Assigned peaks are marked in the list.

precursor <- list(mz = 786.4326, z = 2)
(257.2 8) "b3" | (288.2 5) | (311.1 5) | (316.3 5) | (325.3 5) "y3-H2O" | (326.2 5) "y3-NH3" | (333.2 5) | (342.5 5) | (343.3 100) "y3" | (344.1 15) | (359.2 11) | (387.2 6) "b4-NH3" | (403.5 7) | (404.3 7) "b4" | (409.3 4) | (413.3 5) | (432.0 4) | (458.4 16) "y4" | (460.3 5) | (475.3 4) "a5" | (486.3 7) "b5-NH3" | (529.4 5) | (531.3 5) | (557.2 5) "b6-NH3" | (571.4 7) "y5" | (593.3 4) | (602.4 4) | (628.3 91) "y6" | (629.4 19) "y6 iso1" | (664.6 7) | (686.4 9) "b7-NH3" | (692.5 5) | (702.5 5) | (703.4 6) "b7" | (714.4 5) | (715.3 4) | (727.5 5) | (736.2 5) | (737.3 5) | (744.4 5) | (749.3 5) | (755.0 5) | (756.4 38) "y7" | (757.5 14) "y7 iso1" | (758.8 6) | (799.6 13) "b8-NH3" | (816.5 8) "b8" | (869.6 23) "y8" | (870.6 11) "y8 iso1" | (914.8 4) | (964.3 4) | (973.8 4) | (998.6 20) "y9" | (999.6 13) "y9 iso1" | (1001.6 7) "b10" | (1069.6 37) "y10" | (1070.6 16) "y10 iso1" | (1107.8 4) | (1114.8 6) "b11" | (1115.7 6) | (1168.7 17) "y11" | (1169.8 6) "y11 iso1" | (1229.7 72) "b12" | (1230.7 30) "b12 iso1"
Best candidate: ANAFVAELKGLDPAR, very strong, 99%
Theoretical neutral mass: 1570.8467 Da; Precursor error: +2.5 ppm; Matched intensity: 78%; Bond coverage: 10 of 14; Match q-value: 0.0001; Stretches of unproven order: A1-A3, P13-R15

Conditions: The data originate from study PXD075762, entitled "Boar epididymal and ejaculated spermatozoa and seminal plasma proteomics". The sample is from Sus scrofa domesticus. The study characterises the proteomes of boar epididymal spermatozoa, ejaculated spermatozoa and seminal plasma to identify seminal plasma proteins bound to ejaculated sperm. Pooled samples from several boars were separated by SDS-PAGE into 20 gel bands each, and each band was analysed by nanoLC-MS/MS, in technical triplicate for the sperm samples. Experimental condition: strain: Pietrain; material: epididymal spermatozoa; health: mature fertile; fraction: gel band 14; extract: SDS extraction, SDS-PAGE in-gel tryptic digest. Digestion protease: trypsin. MS2 spectra: CID, acquired on LTQ Orbitrap Velos. Fragment masses are of low resolution, good to about 0.5 m/z.